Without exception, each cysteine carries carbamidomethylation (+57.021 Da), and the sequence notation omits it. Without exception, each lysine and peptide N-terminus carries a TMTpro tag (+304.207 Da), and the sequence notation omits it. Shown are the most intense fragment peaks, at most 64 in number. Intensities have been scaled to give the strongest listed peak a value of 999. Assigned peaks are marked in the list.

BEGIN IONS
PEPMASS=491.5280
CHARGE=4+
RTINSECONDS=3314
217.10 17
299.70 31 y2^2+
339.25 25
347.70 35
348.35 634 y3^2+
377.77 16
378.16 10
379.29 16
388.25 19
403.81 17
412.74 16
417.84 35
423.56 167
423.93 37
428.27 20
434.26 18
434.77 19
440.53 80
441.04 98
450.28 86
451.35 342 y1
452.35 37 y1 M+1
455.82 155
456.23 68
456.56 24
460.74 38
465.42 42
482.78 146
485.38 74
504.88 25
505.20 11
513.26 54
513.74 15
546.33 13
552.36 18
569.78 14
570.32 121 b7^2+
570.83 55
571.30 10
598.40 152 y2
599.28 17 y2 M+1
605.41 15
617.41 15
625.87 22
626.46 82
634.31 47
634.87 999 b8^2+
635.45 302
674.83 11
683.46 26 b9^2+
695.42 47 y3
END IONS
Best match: VHQQEVNEPFK - almost certain, 99%
Monoisotopic mass: 1962.0820 Da; Precursor error: +0.5 ppm; Share of listed intensity explained: 55%; Cleavages seen: 4 of 10; Stretches of unproven order: V1-N7

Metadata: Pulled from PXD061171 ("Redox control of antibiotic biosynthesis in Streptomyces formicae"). The material is from Streptomyces formicae. Experimental condition: material: whole-cell biomass; medium: SFM agar; time: 5 days growth. Digestion was done with trypsin. Instrument = Orbitrap Eclipse; fragmentation = CID. Low-resolution MS/MS; allow 0.5 m/z on fragment masses.